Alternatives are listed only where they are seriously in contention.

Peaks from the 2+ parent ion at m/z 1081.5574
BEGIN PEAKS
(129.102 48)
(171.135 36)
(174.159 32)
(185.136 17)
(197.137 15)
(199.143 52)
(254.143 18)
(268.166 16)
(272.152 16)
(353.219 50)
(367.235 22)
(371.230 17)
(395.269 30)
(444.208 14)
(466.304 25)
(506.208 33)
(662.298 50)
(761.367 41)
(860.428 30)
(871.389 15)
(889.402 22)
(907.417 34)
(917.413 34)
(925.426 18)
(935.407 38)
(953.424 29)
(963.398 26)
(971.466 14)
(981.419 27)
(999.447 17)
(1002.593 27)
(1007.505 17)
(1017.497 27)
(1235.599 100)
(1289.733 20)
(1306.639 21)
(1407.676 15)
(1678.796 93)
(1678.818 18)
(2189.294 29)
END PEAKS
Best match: VVITAPSSTAPMFVVGVN(+0.98)EDK
Chance of being right: 0.90
Alternative assignments: n/a
Modified residues: deamidation on N18; Theoretical neutral mass: 2161.0977 Da; Bonds covered: 10 of 20; Observed mass: 2161.100 Da; Order not shown by the fragments: I3-A5, P6-S8, P11-M12, G16-V17, N18-K21
Assignments:
BEGIN PEAKS
(129.102 48) y1-H2O
(171.135 36) unknown
(174.159 32) unknown
(185.136 17) unknown
(197.137 15) unknown
(199.143 52) b2
(254.143 18) unknown
(268.166 16) unknown
(272.152 16) unknown
(353.219 50) unknown
(367.235 22) unknown
(371.230 17) unknown
(395.269 30) b4-H2O
(444.208 14) internal-PSSTA
(466.304 25) b5-H2O
(506.208 33) y4
(662.298 50) y6
(761.367 41) y7
(860.428 30) y8
(871.389 15) unknown
(889.402 22) unknown
(907.417 34) unknown
(917.413 34) unknown
(925.426 18) unknown
(935.407 38) unknown
(953.424 29) unknown
(963.398 26) unknown
(971.466 14) unknown
(981.419 27) unknown
(999.447 17) unknown
(1002.593 27) unknown
(1007.505 17) y9
(1017.497 27) unknown
(1235.599 100) y11
(1289.733 20) unknown
(1306.639 21) y12
(1407.676 15) y13
(1678.796 93) y16
(1678.818 18) unknown
(2189.294 29) unknown
END PEAKS

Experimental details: The peptides come from proteins digested with trypsin.